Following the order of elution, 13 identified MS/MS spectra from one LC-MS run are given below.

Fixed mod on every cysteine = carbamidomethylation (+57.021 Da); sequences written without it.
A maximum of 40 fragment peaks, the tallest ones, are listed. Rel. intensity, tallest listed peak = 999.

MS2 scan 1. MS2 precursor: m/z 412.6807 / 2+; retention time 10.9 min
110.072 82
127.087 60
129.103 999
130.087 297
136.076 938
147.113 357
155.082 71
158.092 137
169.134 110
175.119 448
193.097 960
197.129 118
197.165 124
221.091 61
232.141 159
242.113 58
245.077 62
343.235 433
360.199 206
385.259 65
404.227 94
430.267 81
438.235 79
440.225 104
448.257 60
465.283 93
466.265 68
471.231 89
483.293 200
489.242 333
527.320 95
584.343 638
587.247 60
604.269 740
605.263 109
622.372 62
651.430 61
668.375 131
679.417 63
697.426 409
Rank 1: GYDEQGR (confidence 99%)
Calculated mass: 823.3460 Da
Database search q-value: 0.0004
What each peak is:
193.097  a2
136.076  imm. Y
604.269  y5
175.119  y1
489.242  y4
360.199  y3
232.141  y2
158.092  y1-NH3
471.231  y4-H2O
245.077  internal DE
221.091  b2
587.247  y5-NH3
Looks chimeric with: KLGPSPVK/2 at m/z 413.26, with y1 147.113, y3 343.235, y4 430.267, b5 483.293, y5 527.320, y6 584.343, b7 679.417, y7 697.426

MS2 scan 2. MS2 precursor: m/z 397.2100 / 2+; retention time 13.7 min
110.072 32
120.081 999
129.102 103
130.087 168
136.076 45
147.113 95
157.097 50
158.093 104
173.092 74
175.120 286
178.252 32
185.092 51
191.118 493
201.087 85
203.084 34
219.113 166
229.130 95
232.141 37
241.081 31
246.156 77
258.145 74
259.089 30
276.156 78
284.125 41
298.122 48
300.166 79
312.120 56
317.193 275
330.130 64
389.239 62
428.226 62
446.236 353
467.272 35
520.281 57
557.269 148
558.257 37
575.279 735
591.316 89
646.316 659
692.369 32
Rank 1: TTAMIEK (confidence 90%)
Calculated mass: 792.4051 Da
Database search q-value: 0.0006
What each peak is:
130.087  y1-NH3
129.102  y1-H2O
147.113  y1
591.316  y5
276.156  y2
258.145  y2-H2O
389.239  y3
520.281  y4
185.092  b2-H2O
692.369  y6

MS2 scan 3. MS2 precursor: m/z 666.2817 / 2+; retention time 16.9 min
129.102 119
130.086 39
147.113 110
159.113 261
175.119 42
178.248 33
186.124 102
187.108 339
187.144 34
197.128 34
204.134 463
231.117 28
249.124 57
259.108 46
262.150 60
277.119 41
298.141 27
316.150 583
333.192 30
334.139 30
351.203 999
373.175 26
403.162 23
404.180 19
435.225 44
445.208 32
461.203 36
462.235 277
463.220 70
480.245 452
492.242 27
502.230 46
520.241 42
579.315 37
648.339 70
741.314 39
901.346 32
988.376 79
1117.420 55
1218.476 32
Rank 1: ITESCSYNDSR (confidence 90%)
Calculated mass: 1330.5459 Da
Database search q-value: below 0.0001
What each peak is:
988.376  y8
262.150  y2
1117.420  y9
175.119  y1
741.314  y6
197.128  b2-H2O
187.144  a2
901.346  y7
1218.476  y10

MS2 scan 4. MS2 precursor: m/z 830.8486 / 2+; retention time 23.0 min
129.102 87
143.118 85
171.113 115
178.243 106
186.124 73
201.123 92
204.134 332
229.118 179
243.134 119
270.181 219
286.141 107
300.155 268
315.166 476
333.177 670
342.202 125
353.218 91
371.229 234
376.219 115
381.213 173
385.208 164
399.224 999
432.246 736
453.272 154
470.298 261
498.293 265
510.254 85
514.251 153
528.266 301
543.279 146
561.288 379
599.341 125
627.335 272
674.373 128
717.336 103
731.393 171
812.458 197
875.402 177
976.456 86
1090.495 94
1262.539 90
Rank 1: APDDGDNTGTGGPEMAR (confidence 90%)
Calculated mass: 1659.6795 Da
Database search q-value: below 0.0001
What each peak is:
875.402  y9
717.336  y7
1090.495  y11
1262.539  y13
976.456  y10

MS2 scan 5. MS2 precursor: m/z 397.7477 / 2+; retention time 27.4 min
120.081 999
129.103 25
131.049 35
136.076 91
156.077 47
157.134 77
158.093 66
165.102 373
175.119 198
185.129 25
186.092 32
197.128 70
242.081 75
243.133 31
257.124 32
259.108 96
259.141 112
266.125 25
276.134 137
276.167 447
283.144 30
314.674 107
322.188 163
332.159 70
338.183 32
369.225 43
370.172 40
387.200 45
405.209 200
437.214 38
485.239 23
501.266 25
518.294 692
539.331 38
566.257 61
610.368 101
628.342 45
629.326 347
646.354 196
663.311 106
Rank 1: ALAGLPPR (confidence 90%)
Calculated mass: 793.4810 Da
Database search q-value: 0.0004
What each peak is:
175.119  y1
610.368  y6
157.134  a2
158.093  y1-NH3
369.225  y3
539.331  y5
185.129  b2

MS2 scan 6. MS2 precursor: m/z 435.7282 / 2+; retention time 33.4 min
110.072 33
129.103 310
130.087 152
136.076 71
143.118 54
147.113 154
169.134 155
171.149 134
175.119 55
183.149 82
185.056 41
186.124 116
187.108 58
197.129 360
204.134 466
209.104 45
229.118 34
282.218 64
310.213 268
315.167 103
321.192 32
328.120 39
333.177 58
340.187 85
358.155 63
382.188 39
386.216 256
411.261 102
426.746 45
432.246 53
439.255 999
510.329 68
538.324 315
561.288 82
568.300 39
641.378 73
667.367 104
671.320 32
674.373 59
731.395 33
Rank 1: DNPFHLK (confidence 85%)
Calculated mass: 869.4396 Da
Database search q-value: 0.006
Source protein: Protein translocase subunit secB (Moth_0672, Q2RKP2)
Protein's organism: Moorella thermoacetica
What each peak is:
129.103  y1-H2O
147.113  y1
130.087  y1-NH3
641.378  y5
110.072  imm. H
321.192  y5++
Looks chimeric with: LPVEIDGK/2 at m/z 435.75, with y2 204.134, b3 310.213, y4 432.246, b4 439.255, y5 561.288, b6 667.367

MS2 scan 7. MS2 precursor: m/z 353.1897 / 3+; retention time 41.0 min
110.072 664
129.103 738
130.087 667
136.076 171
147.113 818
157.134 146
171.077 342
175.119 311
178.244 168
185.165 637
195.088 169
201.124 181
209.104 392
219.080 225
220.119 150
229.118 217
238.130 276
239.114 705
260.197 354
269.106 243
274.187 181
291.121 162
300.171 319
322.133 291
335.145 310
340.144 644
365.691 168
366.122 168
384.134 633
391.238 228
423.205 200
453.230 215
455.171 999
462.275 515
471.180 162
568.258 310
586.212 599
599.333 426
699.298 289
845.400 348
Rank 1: VIDMHAMIK (confidence 99%)
Calculated mass: 1056.5460 Da
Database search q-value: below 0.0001
What each peak is:
455.171  internal DMHA
147.113  y1
129.103  y1-H2O
130.087  y1-NH3
110.072  imm. H
340.144  internal MHA
185.165  a2
384.134  internal DMH
462.275  y4
599.333  y5
260.197  y2
845.400  y7
300.171  y5++
391.238  y3
453.230  internal HAMI
423.205  y7++
365.691  y6++

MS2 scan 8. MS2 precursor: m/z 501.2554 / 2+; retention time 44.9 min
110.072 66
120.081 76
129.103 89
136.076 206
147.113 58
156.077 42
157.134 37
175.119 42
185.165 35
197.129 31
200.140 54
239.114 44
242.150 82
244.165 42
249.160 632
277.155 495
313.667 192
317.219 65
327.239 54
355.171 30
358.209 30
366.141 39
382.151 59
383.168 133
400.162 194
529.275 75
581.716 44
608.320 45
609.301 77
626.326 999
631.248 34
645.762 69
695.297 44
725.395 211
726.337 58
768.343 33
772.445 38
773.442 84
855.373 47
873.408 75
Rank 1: KFMYAWR (confidence 90%)
Calculated mass: 1000.4953 Da
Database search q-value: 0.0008
What each peak is:
136.076  imm. Y
120.081  imm. F
873.408  y6
726.337  y5
175.119  y1

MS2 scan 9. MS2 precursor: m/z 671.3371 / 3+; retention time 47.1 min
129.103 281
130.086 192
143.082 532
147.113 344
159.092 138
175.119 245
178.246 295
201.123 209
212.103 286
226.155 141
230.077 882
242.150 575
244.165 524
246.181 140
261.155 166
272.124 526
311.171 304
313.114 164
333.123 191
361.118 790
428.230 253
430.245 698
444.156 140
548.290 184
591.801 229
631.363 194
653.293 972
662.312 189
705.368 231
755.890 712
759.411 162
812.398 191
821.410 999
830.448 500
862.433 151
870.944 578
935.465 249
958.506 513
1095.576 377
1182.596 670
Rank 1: AAEVMTNISHQAQNQLTR (confidence 99%)
Calculated mass: 2010.9905 Da
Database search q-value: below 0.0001
What each peak is:
821.410  y14++
755.890  y13++
1182.596  y10
870.944  y15++
242.150  internal QL
143.082  b2
272.124  b3
958.506  y8
830.448  y7
1095.576  y9
935.465  y16++
175.119  y1
705.368  y12++
591.801  y10++
201.123  internal IS
812.398  b8-H2O
548.290  y9++
759.411  y6
862.433  y15-NH3++

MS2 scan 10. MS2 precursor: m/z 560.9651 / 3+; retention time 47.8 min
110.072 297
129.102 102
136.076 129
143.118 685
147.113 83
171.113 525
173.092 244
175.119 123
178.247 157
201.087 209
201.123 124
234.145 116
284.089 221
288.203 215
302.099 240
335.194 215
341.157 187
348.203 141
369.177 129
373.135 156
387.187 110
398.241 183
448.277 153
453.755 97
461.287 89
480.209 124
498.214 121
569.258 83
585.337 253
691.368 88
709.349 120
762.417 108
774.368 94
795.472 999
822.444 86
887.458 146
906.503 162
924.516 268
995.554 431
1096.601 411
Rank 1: VAEGDLTAEPLHITSK (confidence 99%)
Calculated mass: 1679.8730 Da
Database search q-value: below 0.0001
What each peak is:
795.472  y7
143.118  a2
171.113  b2
995.554  y9
1096.601  y10
110.072  imm. H
924.516  y8
585.337  y5
173.092  internal TA
302.099  internal EGD
284.089  internal EGD-H2O
335.194  y3
201.087  internal AE
398.241  y7++
906.503  y8-H2O
373.135  internal AEGD
448.277  y4
348.203  internal PLH
234.145  y2
387.187  internal GDLT
129.102  y1-H2O
453.755  y8-H2O++
461.287  internal PLHI
691.368  y13++
147.113  y1

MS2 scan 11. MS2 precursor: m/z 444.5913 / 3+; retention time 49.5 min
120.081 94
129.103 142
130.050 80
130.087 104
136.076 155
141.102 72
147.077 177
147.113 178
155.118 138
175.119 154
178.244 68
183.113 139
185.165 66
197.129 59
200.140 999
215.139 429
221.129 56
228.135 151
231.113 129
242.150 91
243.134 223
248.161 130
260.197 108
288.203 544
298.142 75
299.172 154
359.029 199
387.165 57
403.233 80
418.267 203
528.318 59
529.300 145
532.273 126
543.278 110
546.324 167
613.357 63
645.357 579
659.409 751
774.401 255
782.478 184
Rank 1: KLDADPGYLVIK (confidence 90%)
Calculated mass: 1330.7497 Da
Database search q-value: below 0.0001
Source protein: Copper amine oxidase-like protein (Moth_2343, Q2RG10)
Protein's organism: Moorella thermoacetica
What each peak is:
147.113  y1
136.076  imm. Y
129.103  y1-H2O
543.278  b5
260.197  y2
130.087  y1-NH3
Looks chimeric with: LELEDIR/2 at m/z 444.25, with y1 175.119, b2 243.134, y2 288.203, y3 403.233, y4 532.273, y5 645.357, y6 774.401

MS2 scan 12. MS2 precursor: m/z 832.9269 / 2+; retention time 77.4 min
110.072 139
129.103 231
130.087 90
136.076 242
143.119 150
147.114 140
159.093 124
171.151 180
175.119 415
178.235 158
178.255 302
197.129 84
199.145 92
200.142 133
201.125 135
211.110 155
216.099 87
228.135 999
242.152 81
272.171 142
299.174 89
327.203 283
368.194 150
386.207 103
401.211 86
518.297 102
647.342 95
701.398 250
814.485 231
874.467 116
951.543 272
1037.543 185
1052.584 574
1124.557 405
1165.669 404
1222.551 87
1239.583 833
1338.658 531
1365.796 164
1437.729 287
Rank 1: VQVVDSYNLETLER (confidence 99%)
Calculated mass: 1663.8417 Da
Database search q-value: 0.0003
What each peak is:
228.135  b2
1239.583  y10
1338.658  y11
175.119  y1
1124.557  y9
1437.729  y12
327.203  b3
136.076  imm. Y
171.151  internal VV-CO
211.110  b2-NH3
200.142  a2
874.467  y7
518.297  y4
647.342  y5
199.145  internal VV
1222.551  y10-NH3

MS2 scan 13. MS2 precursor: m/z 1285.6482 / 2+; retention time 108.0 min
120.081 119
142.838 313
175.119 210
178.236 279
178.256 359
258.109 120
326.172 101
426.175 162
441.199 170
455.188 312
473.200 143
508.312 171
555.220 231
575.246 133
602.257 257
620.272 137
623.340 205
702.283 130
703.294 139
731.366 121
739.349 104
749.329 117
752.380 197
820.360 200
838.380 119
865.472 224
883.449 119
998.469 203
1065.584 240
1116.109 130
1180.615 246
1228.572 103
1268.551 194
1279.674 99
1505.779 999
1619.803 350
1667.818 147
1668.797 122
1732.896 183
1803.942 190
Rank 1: TGGEGAFFALNPEVDSLLEDFTIK (confidence 90%)
Calculated mass: 2569.2588 Da
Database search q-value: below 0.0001
Source protein: Cobyrinic acid a,c-diamide synthase (Moth_1204, Q2RJ71)
Protein's organism: Moorella thermoacetica
What each peak is:
1505.779  y13
1619.803  y14
455.188  b6-H2O
602.257  b7-H2O
1180.615  y10
1065.584  y9
865.472  y7
623.340  y5
820.360  b9-H2O
752.380  y6
1803.942  y16
1732.896  y15
508.312  y4
441.199  internal PEVD
473.200  b6
620.272  b7
258.109  internal EGA
838.380  b9
120.081  imm. F
749.329  b8-H2O
326.172  internal PEV
1279.674  y11

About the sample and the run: The biological source of the sample is Moorella thermoacetica ATCC 39073. Experimental condition: strain: ATCC 39073. Cleaved with trypsin. Instrument: Orbitrap Fusion Lumos, HCD.